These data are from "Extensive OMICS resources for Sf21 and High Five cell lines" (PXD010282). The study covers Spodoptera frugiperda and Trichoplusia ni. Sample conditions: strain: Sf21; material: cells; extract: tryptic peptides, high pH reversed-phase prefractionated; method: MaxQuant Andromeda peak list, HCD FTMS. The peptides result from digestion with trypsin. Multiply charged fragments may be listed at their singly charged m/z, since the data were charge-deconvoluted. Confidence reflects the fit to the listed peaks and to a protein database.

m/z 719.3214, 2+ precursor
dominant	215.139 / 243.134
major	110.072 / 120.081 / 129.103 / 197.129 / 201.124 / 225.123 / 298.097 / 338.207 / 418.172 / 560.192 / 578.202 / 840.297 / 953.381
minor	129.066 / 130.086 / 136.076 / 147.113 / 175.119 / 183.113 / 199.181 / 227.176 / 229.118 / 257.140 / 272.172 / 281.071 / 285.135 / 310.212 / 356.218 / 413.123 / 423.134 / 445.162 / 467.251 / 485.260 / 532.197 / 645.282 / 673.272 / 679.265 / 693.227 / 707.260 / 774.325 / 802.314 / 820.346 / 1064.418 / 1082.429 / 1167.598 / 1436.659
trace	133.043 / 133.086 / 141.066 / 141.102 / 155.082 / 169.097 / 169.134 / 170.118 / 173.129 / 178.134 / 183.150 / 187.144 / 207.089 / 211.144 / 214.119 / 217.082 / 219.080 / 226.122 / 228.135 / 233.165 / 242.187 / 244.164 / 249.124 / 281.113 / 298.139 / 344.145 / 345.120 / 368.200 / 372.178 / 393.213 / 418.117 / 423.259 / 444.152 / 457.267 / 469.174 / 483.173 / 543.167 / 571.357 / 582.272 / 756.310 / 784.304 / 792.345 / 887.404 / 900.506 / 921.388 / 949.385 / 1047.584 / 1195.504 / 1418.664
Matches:
1) ELIEIFDC(+57.02)HFD (confidence 99%)
Formula: C65H92N14O21S
Backbone bonds with an ion: 8 of 10
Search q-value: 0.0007
Order taken from the database: E1-L2, F10-D11
What each peak is: y2 = 281.11 | y3 = 418.17 | y4 = 578.20 | y5 = 693.23 | y6 = 840.30 | y7 = 953.38 | y8 = 1082.43 | y9 = 1195.50 | b2 = 243.13 | b3 = 356.22 | b4 = 485.26 | y4-H2O = 560.19 | y8-H2O = 1064.42 | b2-H2O = 225.12 | b3-H2O = 338.21 | b4-H2O = 467.25 | a2 = 215.14 | a4 = 457.27 | LI-CO internal = 199.18 | LI internal = 227.18 | HF-CO internal = 257.14 | HF internal = 285.14 | C(+57.02)H internal = 298.10 | DC(+57.02)H internal = 413.12 | FDC(+57.02) internal = 423.13 | C(+57.02)HF internal = 445.16 | H immonium = 110.07 | F immonium = 120.08 | C(cam) immonium = 133.04